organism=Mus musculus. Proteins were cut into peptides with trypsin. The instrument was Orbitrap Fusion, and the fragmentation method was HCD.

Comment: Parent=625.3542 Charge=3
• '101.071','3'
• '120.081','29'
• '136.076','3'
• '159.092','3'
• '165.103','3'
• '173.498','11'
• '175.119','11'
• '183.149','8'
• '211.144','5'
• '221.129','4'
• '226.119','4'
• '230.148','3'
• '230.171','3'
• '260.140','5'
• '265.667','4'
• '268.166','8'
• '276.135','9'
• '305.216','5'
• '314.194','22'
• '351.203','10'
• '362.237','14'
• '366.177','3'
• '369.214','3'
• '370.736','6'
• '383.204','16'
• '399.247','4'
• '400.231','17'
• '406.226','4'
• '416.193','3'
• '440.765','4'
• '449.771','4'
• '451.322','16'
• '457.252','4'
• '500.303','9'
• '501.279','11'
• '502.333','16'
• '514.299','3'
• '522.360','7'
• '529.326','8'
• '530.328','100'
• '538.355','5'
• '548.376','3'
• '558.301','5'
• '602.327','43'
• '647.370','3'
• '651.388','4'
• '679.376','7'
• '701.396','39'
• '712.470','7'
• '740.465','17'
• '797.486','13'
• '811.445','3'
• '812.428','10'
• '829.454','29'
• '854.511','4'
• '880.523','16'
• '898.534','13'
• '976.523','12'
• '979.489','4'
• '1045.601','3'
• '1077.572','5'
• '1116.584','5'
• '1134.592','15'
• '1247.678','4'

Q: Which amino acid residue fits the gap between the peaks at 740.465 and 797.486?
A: Peak-to-peak difference 57.021; matches glycine (G), residue mass 57.021.

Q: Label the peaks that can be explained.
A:
175.12 y1
400.23 y3
501.28 y4
602.33 y5
701.40 y6
351.20 y6^2
829.45 y7
976.52 y8
1077.57 y9
1134.59 y10
1247.68 y11
362.24 b1
530.33 b3
740.47 b5
797.49 b6
898.53 b7
1045.60 b8
383.20 y3-NH3
811.45 y7-H2O
812.43 y7-NH3
406.23 y7-H2O^2
1116.58 y10-H2O
880.52 b7-H2O
502.33 a3
712.47 a5
183.15 internal-PL-CO
211.14 internal-PL
226.12 internal-PQ
268.17 internal-PLG
276.14 internal-FQ
369.21 internal-PLGT
101.07 imm Q
120.08 imm F
305.22 tag ion

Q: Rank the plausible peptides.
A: [TMTpro]-GPAPLGTFQVTTPQR, 99%

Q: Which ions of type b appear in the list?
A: b1, b3, b5, b6, b7 and b8.

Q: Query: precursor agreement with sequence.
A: Theoretical m/z 625.3534; mass error +1.4 ppm.